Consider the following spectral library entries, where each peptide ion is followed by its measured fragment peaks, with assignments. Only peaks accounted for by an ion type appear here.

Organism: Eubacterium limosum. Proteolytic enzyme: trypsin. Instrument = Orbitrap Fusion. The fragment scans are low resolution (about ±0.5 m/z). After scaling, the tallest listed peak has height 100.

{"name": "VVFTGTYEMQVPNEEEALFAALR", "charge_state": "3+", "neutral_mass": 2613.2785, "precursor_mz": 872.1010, "moz": [430.24, 577.32, 628.46, 671.46, 680.46, 690.45, 729.97, 761.48, 794.15, 859.72, 890.61, 897.49, 963.03, 1005.63, 1019.61, 1093.12, 1128.56, 1156.45, 1157.48, 1164.31, 1208.57, 1220.74, 1237.57, 1238.64, 1255.55, 1256.47, 1359.65, 1360.67], "y": [11, 19, 7, 7, 100, 7, 24, 7, 8, 12, 6, 6, 18, 8, 18, 18, 17, 24, 12, 21, 9, 8, 7, 6, 48, 32, 18, 8], "ann": ["y4", "y5", "b11^2+", "y12-H2O^2+", "y12^2+", "y6", "y13^2+", "y7", "y14^2+", "y15^2+", "y8", "b8", "b17^2+", "y17^2+", "y9 or b18^2+", "b19^2+", "b20^2+", "b10", "b10 iso1", "b21^2+", "y21^2+", "b22^2+", "b11-H2O", "b11-H2O iso1", "b11", "b11 iso1", "y12", "y12 iso1"]}
Confidence: confident

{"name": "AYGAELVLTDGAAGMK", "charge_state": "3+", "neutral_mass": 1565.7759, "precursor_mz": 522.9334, "moz": [207.09, 235.09, 325.16, 335.19, 352.72, 363.23, 366.79, 375.85, 406.28, 409.30, 423.43, 432.33, 459.95, 481.82, 492.26, 529.49, 534.25, 535.30, 602.85, 605.21, 606.25, 629.56, 645.35, 649.33, 650.24, 658.08, 666.85, 704.32, 705.44, 711.05, 750.36, 751.31, 817.50, 863.48], "y": [15, 18, 9, 15, 9, 6, 6, 24, 11, 67, 16, 53, 57, 20, 8, 4, 35, 4, 3, 28, 5, 9, 4, 31, 10, 100, 25, 42, 18, 13, 34, 16, 12, 5], "ann": ["a2", "b2", "y7^2+", "y3", "b7^2+", "b4", "y8-H2O^2+", "y8^2+", "y4", "b8^2+", "y9-H2O^2+", "y9^2+", "b9^2+", "y10^2+", "b5", "y11-H2O^2+", "y6", "y6 iso1", "y12^2+", "b6", "b6 iso1", "y13-H2O^2+", "b14^2+", "y7", "y7 iso1", "y14-H2O^2+", "y14^2+", "b7", "b7 iso1", "b15^2+", "y8", "y8 iso1", "b8", "y9"]}
Confidence: confident